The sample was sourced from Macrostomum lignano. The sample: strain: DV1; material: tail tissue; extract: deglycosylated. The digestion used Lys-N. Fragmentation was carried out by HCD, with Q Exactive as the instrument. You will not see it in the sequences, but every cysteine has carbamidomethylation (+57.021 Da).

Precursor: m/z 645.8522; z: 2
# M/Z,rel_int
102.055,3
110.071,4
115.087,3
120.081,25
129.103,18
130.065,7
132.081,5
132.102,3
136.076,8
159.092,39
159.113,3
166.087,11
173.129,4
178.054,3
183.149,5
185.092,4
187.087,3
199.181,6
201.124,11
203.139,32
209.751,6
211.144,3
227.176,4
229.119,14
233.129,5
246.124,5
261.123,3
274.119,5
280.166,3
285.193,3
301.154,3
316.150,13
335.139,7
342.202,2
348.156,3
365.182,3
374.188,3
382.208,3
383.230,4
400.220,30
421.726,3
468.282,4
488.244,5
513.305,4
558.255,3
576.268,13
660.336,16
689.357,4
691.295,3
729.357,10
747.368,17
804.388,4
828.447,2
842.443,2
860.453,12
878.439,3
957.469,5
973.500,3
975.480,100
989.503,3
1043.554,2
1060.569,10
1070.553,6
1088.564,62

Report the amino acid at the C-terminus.
A, that is, alanine.

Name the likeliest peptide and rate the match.
KGVDPYSLDLLA
Chance of being right: 99%
Other possibilities: none in contention

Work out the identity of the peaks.
203.139: y2 +LA, 285.193: b3 +KGV, 400.220: b4 +D, 660.336: b6 +PY, 747.368: b7 +S, 374.188: b7++, 860.453: b8 +L, 975.480: b9 +D, 488.244: b9++, 1088.564: b10 +L, 382.208: b4-H2O, 729.357: b7-H2O, 365.182: b7-H2O++, 842.443: b8-H2O, 421.726: b8-H2O++, 957.469: b9-H2O, 1070.553: b10-H2O, 1060.569: a10, 173.129: internal SL-CO, 199.181: internal LL-CO, 201.124: internal SL, 227.176: internal LL, 229.119: internal LD, 233.129: internal PY-CO, 261.123: internal PY, 316.150: internal SLD, 342.202: internal LDL, 348.156: internal PYS, 576.268: internal PYSLD, 136.076: Y immonium

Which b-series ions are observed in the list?
b3, b4, b6, b7, b8, b9 and b10.

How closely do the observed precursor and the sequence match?
From the calculated m/z, 645.8506, an error of +2.4 ppm follows.